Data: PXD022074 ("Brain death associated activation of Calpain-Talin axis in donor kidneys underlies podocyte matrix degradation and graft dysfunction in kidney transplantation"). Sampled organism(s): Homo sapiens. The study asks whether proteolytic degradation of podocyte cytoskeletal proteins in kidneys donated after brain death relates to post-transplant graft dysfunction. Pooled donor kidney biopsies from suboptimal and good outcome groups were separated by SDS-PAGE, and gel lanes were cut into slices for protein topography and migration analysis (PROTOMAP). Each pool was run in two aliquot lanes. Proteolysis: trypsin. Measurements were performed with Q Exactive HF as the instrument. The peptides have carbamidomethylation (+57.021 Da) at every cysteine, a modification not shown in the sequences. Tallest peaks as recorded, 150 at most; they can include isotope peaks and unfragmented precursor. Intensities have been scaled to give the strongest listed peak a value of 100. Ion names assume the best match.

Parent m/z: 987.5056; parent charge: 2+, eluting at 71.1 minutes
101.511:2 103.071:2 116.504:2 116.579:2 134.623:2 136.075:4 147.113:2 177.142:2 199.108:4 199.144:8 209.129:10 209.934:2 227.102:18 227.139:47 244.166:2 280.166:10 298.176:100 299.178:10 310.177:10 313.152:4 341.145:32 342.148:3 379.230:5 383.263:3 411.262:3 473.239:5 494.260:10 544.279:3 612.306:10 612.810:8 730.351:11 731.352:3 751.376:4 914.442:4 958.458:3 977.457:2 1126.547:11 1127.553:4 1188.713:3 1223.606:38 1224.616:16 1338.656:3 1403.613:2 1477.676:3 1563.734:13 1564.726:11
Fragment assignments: 147.11: y1, 310.18: y2, 473.24: y3, 544.28: y4, 730.35: y5, 958.46: y7, 1126.55: y9, 1223.61: y10, 612.31: y10^2+, 1563.73: y13, 227.14: b2, 298.18: b3, 411.26: b4, 209.13: b2-H2O, 280.17: b3-H2O, 199.14: a2, 383.26: a4, 199.11: internal-PE-CO, 227.10: internal-PE, 341.15: internal-PEN, 379.23: internal-PPAI, 494.26: internal-PPAID, 136.08: immonium Y, 299.18: b3 iso1, 342.15: internal-PEN iso1, 612.81: y10^2+ iso1, 731.35: y5 iso1, 1127.55: y9 iso1, 1224.62: y10 iso1, 1564.73: y13 iso1
Suggested sequence: (ac)-LAALPENPPAIDWAYYK
Probability: 0.85
Also possible: something else, probability 0.15
Molecular formula: C95H136N20O26
Precursor error: +1.6 ppm
Bonds covered: 11 of 16
Protein's organism: Homo sapiens
Measured neutral mass: 1972.997 Da
Order taken from the database: L1-A2, P5-N7, P9-A10, I11-D12